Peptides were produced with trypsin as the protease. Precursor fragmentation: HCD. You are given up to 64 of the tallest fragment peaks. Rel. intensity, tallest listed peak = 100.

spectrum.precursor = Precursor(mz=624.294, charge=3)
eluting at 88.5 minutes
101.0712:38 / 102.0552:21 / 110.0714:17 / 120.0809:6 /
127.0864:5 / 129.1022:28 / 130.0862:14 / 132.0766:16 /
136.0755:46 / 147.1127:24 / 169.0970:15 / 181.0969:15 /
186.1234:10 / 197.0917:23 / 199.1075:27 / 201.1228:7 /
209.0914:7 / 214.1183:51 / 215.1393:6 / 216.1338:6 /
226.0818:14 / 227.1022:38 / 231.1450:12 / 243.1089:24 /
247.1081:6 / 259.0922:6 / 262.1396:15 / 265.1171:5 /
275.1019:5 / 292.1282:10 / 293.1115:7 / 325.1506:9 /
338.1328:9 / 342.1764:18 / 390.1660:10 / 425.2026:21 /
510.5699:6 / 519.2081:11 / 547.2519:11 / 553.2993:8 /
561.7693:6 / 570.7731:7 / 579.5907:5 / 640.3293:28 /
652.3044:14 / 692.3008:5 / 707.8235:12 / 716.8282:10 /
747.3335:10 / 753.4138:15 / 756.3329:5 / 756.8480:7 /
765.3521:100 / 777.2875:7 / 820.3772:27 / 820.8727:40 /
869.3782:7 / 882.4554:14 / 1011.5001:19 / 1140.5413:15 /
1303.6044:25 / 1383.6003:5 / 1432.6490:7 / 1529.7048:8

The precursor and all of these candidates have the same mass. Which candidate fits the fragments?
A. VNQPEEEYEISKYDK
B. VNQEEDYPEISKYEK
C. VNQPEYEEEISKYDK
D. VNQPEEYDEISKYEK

(C)
Tally of matched b and y ions: 15 for A, 7 for B, 18 for C and 10 for D.

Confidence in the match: 99%
Fragment ions:
101.0712	immonium Q
102.0552	immonium E
129.1022	y1-H2O
130.0862	y1-NH3
136.0755	immonium Y
147.1127	y1
186.1234	a2
197.0917	b2-NH3
199.1075	int PE-CO
201.1228	int IS
209.0914	int PE-H2O
214.1183	b2
216.1338	int SK
227.1022	int PE
243.1089	int NQ
259.0922	int EE
262.1396	y2
265.1171	int EY-CO
275.1019	int EY-H2O
293.1115	int EY
325.1506	b3-NH3
342.1764	b3
390.1660	int PEY
425.2026	y3
510.5699	y12+++
519.2081	int PEYE
553.2993	y4
561.7693	y9-H2O++
570.7731	y9++
640.3293	y5
652.3044	y10++
707.8235	y11-H2O++
716.8282	y11++
753.4138	y6
765.3521	y12++
777.2875	int PEYEEE
820.3772	y13-H2O++
820.8727	y13-NH3++
882.4554	y7
1011.5001	y8
1140.5413	y9
1303.6044	y10
1432.6490	y11
1529.7048	y12